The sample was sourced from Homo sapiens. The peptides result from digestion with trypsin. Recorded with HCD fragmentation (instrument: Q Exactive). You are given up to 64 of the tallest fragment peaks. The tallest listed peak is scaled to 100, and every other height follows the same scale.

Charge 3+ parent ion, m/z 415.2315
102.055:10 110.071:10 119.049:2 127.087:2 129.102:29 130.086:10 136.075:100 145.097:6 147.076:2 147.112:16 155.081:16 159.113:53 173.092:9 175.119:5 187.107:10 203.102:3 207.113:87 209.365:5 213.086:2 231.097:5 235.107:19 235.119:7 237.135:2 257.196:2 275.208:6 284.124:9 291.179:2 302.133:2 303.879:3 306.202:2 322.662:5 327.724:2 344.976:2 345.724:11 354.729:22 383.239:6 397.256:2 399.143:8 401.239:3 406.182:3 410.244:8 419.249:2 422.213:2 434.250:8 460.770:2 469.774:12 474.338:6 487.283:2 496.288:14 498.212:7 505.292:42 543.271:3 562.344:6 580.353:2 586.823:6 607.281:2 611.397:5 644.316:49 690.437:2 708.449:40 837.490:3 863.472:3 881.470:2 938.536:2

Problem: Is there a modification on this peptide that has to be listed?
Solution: Negative.

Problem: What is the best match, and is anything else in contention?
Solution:
- AYATEPHAKKK, probability 0.99

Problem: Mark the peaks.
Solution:
ion	m/z
Imm-E	102.055
Imm-H	110.071
y1-H2O	129.102
y1-NH3	130.086
Imm-Y	136.075
internal AT-CO	145.097
y1	147.112
internal AT-H2O	155.081
internal AT	173.092
internal TE-CO	203.102
a2	207.113
internal TE-H2O	213.086
internal TE	231.097
b2	235.107
internal PH	235.119
y2-H2O	257.196
y2	275.208
internal ATE-H2O	284.124
internal ATE	302.133
y5++	306.202
y6++	354.729
y7-H2O++	410.244
y7++	419.249
internal PHAK	434.250
y8-H2O++	460.770
y8++	469.774
y4	474.338
y9-H2O++	496.288
y9++	505.292
internal PHAKK	562.344
y10++	586.823
y5	611.397
y6	708.449
y7	837.490
y8	938.536

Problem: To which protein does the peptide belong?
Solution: Troponin I, cardiac muscle (TNNI3, P19429), residues 28 to 38.

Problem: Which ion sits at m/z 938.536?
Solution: Peak m/z 938.536 -> y8: the last 8 residues (TEPHAKKK), charge 1+.

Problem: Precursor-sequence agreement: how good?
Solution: m/z calculated: 415.2313. Resulting error: +0.5 ppm.

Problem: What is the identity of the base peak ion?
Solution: The ion observed at m/z 136.075 is Imm-Y. It represents the immonium ion of tyrosine.